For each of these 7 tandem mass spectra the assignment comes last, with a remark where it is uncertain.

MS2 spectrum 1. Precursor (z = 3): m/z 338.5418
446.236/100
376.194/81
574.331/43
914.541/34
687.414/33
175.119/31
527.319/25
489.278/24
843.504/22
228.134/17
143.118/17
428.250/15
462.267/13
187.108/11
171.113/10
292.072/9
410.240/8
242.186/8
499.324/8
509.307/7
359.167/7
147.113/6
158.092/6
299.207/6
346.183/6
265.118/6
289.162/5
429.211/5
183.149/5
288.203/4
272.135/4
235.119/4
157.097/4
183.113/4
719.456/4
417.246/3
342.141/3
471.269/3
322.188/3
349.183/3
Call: VAGVIKPSSR
Match probability: 0.99
PTMs: none | Cleavage: one end was not made by the enzyme
Peak labels: 143.118 = a2+, 157.097 = internal-GV, 158.092 = y1-NH3+, 171.113 = b2+, 175.119 = y1+, 228.134 = b3+, 242.186 = internal-IK, 349.183 = y3+, 429.211 = y4-NH3+, 446.236 = y4+, 574.331 = y5+, 687.414 = y6+, 843.504 = y8+, 914.541 = y9+

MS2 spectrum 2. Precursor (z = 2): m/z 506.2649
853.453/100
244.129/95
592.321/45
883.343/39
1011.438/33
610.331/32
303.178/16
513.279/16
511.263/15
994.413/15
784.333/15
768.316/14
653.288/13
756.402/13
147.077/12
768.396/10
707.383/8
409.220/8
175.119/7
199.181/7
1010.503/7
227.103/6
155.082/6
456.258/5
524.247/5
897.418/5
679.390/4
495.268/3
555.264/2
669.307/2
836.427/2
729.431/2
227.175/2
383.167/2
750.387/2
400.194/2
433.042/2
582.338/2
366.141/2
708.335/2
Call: SAPGGGNKVPQ
Match probability: 0.75
Peak labels: 147.077 = y1+, 155.082 = internal-PG, 227.103 = y2-NH3+, 244.129 = y2+, 383.167 = internal-PGGGN, 511.263 = internal-PGGGNK, 750.387 = b9-H2O+, 756.402 = y8+, 768.396 = b9+, 836.427 = y9-NH3+, 853.453 = y9+

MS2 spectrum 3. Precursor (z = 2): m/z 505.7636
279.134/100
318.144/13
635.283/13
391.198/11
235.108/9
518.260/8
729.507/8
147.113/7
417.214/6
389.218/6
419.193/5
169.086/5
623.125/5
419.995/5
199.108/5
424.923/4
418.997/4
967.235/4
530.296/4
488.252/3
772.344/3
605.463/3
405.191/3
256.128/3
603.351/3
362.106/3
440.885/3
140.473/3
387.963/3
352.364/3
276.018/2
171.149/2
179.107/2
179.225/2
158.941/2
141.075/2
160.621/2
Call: TPGYVITPY
Match probability: 0.98
PTMs: none | From protein: Glutamine--tRNA ligase (Qars1, Q8BML9) | Cleavage: one end was not made by the enzyme
Peak labels: 199.108 = b2+, 256.128 = b3+, 279.134 = y2+, 318.144 = internal-PGY, 391.198 = a4+, 417.214 = internal-PGYV, 419.193 = b4+, 518.260 = b5+, 530.296 = internal-PGYVI

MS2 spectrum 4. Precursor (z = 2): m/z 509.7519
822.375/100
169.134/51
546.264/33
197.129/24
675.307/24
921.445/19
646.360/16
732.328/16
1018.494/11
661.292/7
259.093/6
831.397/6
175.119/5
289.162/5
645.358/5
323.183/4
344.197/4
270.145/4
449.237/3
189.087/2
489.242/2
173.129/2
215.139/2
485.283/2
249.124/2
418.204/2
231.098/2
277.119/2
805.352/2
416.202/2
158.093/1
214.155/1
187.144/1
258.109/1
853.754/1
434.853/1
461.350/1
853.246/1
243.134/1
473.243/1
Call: PVFEGAEGGR
Match probability: 0.99
PTMs: none | Cleavage: one end was not made by the enzyme
Peak labels: 158.093 = y1-NH3+, 169.134 = a2+, 175.119 = y1+, 197.129 = b2+, 249.124 = internal-FE-CO, 258.109 = internal-EGA, 277.119 = internal-FE, 289.162 = y3+, 344.197 = b3+, 418.204 = y4+, 473.243 = b4+, 489.242 = y5+, 546.264 = y6+, 675.307 = y7+, 805.352 = y8-NH3+, 822.375 = y8+, 921.445 = y9+, 1018.494 = prec+

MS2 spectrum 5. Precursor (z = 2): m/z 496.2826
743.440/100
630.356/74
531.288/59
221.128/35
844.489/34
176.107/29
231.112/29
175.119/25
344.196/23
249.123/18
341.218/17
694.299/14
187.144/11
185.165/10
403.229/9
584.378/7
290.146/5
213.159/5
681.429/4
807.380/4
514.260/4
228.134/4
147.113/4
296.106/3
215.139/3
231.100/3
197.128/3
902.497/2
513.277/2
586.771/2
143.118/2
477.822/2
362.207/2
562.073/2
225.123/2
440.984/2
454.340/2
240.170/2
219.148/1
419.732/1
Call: FTLVQLDR
Match probability: 0.99
PTMs: none | Cleavage: one end was not made by the enzyme
Peak labels: 175.119 = y1+, 185.165 = internal-LV-CO, 187.144 = internal-TL-CO, 197.128 = internal-TL-H2O, 213.159 = internal-LV, 215.139 = internal-TL, 221.128 = a2+, 228.134 = internal-VQ, 231.112 = b2-H2O+, 249.123 = b2+, 290.146 = y2+, 341.218 = internal-LVQ, 344.196 = b3-H2O+, 362.207 = b3+, 403.229 = y3+, 513.277 = y4-H2O+, 514.260 = y4-NH3+, 531.288 = y4+, 630.356 = y5+, 743.440 = y6+, 844.489 = y7+

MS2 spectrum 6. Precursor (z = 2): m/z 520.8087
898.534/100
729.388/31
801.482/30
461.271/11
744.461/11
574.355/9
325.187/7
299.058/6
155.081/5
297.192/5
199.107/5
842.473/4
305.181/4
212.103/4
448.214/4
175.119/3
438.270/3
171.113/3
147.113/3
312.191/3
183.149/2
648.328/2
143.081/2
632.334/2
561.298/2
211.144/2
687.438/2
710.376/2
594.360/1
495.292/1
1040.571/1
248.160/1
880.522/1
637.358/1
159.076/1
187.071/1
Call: AAPARAVSAVK
Match probability: 0.40
Next best: VVGPNGLLSGK, probability 0.10
More than one sequence is compatible with the scan.
Peak labels under the best match: 143.081 = b2+, 147.113 = y1+, 159.076 = internal-SA, 171.113 = internal-AV, 574.355 = y6+

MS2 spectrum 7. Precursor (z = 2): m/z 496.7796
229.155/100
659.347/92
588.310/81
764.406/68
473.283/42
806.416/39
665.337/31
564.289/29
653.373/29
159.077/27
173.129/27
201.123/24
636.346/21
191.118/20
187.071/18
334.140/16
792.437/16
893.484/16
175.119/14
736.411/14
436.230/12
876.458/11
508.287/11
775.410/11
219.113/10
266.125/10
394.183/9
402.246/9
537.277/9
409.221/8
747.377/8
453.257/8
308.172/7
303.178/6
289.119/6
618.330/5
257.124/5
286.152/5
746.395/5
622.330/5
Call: VTGLHQQPL
Match probability: 0.99
PTMs: none | From protein: Leucine-rich repeat-containing protein 59 (Lrrc59, Q922Q8) | Cleavage: one end was not made by the enzyme
Peak labels: 173.129 = a2+, 201.123 = b2+, 229.155 = y2+, 308.172 = internal-GLH, 394.183 = internal-HQQ, 409.221 = internal-TGLH, 436.230 = internal-GLHQ, 508.287 = b5+, 618.330 = b6-H2O+, 622.330 = y5+, 636.346 = b6+, 736.411 = a7+, 746.395 = b7-H2O+, 747.377 = b7-NH3+, 764.406 = b7+, 775.410 = y7-NH3+, 792.437 = y7+, 876.458 = y8-NH3+, 893.484 = y8+

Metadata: This one is from Mus musculus. The study identifies RNA sequence elements in mouse 3′ UTRs that direct transcripts to neurites, using a massively parallel reporter assay in neuronal cell lines. Proteins binding the identified localization elements were found by pull-down with desthiobiotinylated RNA probes from lysates of differentiated CAD or N2a cells, followed by LC-MS/MS. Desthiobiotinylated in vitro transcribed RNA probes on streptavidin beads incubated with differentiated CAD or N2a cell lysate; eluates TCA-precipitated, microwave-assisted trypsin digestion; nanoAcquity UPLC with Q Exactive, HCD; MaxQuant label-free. The digest was prepared with trypsin. Data acquired on Q Exactive HF. Fragments with a clear isotope pattern were recalculated as singly charged ions.